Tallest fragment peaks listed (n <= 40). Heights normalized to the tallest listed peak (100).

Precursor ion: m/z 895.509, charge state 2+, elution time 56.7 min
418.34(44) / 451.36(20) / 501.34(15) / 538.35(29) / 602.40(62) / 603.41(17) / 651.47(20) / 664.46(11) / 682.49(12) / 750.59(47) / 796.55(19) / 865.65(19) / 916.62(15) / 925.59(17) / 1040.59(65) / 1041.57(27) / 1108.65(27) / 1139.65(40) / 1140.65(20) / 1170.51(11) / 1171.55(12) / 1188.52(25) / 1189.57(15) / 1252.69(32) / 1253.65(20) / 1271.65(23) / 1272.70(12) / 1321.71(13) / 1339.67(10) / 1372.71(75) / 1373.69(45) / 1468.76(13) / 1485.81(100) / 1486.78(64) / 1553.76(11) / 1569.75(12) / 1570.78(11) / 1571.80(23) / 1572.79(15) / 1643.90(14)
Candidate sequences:
1. (+304.21)-ITYNEDVLSK(+304.21) (high, 99%)
Modifications: an iTRAQ 8-plex tag on the N-terminus and an iTRAQ 8-plex tag on K10 | Share of listed intensity explained: 61% | Bond coverage: 9 of 9 | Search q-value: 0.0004
Peaks accounted for:
ion	m/z
b1+	418.34
y1+	451.36
b2-H2O+	501.34
y2+	538.35
y3+	651.47
b3-H2O+	664.46
b3+	682.49
y4+	750.59
b4+	796.55
y5+	865.65
b5+	925.59
b6+	1040.59
b6+ isotope	1041.57
y7+	1108.65
b7+	1139.65
b7+ isotope	1140.65
b8+	1252.69
b8+ isotope	1253.65
y8+	1271.65
y8+ isotope	1272.70
b9-H2O+	1321.71
b9+	1339.67
y9+	1372.71
y9+ isotope	1373.69

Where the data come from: The origin of the sample is Rattus rattus. Digested with trypsin. Acquired on LTQ Orbitrap Velos with CID. Fragment tolerance: 0.5 m/z.